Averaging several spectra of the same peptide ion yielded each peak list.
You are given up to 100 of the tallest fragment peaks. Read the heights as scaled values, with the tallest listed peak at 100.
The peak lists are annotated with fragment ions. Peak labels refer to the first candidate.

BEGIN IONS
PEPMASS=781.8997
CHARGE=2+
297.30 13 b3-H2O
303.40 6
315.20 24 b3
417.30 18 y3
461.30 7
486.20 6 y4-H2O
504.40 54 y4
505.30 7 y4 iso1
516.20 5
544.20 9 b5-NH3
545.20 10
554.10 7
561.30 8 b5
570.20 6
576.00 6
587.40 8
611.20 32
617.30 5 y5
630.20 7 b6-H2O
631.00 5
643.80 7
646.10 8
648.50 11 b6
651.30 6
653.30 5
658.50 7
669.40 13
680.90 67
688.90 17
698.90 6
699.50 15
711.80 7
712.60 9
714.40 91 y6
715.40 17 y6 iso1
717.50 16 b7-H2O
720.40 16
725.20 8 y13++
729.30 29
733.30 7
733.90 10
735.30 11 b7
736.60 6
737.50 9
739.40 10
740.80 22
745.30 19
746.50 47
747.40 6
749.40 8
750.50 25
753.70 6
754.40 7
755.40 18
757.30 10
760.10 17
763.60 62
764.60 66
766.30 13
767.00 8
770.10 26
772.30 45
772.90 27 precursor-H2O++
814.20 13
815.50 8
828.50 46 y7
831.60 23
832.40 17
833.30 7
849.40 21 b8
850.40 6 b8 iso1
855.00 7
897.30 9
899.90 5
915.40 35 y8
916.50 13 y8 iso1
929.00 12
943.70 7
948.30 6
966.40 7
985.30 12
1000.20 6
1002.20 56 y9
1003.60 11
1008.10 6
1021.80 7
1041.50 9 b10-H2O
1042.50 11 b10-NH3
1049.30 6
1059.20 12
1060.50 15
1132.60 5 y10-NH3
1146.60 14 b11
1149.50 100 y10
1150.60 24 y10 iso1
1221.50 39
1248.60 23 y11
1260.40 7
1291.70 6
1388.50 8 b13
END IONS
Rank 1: NSLVFSSNPISNQR [confident, 99%]
Calculated mass: 1561.7849 Da; Matched intensity: 41%; Source protein: Uncharacterized WD repeat-containing protein C4F8.11 (SPAC4F8.11, O14186); Protein positions: 364-377; Order not shown by the fragments: S2-L3, N12-Q13

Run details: In terms of species, the sample is from Schizosaccharomyces pombe. The method of fragmentation was CID. Expect fragment mass errors of up to 0.5 m/z.